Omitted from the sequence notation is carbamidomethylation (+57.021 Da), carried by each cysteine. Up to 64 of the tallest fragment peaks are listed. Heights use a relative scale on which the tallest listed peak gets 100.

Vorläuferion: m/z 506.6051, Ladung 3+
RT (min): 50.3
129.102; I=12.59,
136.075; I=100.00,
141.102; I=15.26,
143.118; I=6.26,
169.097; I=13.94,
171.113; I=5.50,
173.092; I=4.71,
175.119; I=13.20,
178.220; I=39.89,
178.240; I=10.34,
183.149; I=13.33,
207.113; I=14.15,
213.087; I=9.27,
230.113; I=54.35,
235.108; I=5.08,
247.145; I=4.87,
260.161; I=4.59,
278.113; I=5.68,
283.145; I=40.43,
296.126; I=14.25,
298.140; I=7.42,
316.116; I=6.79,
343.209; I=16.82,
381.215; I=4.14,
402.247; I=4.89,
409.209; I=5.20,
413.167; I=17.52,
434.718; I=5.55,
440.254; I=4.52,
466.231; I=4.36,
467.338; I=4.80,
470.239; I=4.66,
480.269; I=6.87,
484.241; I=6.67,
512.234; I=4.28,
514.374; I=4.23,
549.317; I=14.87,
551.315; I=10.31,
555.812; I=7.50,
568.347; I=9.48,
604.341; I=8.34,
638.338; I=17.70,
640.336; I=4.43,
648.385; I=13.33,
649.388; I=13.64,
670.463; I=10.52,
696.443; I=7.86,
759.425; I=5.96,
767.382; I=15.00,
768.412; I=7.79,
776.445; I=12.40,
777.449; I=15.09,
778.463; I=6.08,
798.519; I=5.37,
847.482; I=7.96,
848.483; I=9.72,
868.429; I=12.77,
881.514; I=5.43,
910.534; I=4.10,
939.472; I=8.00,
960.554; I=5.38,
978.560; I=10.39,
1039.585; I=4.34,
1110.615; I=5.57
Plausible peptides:
- FYPAEDVKKPLPN (prob. 0.99)
Mods: none
Theoretical neutral mass: 1516.7926 Da
Mass error: +0.6 ppm
Intensity explained: 41%
Backbone bonds with an ion: 8 of 12
Specificity: one end was not made by the enzyme
Ions assigned:
136.075,Y immonium
213.087,y_2-NH3
230.113,y_2
283.145,a_2
298.140,internal-PAE
316.116,internal-AED
413.167,internal-PAED
440.254,y_4
467.338,internal-KKPL
512.234,internal-PAEDV
551.315,y_5-NH3
555.812,y_10++
568.347,y_5
604.341,y_11++
640.336,internal-PAEDVK
696.443,y_6
910.534,y_8
1039.585,y_9
1110.615,y_10

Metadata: Species: Arabidopsis thaliana. The sample: strain: Col-0; method: IP-MS, 140 min gradient, Orbitrap. Enzyme: trypsin. Note that fragmentation was by HCD.